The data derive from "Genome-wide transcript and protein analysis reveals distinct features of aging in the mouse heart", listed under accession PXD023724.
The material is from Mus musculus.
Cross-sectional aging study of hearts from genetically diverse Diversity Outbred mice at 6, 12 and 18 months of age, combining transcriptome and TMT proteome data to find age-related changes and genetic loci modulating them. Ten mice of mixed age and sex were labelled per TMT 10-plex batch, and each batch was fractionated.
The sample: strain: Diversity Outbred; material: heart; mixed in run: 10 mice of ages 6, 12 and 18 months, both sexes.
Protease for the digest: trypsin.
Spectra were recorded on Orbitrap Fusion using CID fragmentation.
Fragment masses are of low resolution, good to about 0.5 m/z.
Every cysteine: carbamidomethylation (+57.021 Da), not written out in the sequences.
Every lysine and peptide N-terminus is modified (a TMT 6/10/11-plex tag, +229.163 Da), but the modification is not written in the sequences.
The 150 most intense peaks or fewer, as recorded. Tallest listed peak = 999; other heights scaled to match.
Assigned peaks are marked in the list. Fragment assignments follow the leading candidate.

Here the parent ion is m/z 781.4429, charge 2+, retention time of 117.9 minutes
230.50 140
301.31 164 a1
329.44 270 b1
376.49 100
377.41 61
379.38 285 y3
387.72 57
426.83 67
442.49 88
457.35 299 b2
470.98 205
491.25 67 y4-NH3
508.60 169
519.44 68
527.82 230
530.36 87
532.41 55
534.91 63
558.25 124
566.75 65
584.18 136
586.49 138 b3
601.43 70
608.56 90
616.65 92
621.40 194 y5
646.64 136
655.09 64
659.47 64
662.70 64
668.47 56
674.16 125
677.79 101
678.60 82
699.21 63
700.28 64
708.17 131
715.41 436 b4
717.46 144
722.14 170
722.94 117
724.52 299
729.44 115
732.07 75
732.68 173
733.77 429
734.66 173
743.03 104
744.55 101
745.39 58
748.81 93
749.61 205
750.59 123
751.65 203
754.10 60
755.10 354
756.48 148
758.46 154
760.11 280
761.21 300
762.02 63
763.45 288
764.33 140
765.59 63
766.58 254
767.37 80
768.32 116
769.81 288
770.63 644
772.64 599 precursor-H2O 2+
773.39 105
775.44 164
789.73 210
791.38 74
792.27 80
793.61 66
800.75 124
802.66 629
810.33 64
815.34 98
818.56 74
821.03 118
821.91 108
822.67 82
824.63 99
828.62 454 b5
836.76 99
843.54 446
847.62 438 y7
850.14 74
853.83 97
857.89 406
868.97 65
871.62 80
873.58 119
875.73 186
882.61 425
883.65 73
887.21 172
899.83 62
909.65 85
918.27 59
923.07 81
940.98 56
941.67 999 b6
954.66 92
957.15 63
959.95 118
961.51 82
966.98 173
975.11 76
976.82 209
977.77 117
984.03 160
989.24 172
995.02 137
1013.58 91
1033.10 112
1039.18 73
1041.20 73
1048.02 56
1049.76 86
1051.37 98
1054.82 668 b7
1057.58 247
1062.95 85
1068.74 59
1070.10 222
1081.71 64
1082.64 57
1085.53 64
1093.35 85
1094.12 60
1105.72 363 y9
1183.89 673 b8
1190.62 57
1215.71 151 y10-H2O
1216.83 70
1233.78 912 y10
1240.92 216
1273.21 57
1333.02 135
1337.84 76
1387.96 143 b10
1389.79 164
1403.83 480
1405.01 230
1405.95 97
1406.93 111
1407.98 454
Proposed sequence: VQEELLIEGFR
Probability: 99%
Mods: only the fixed ones | Mass error: -0.1 ppm | Bonds covered: 9 of 10 | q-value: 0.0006 | Protein match: Guanylate-binding protein 3 (Gbp3, Q61107) | Location: 549-559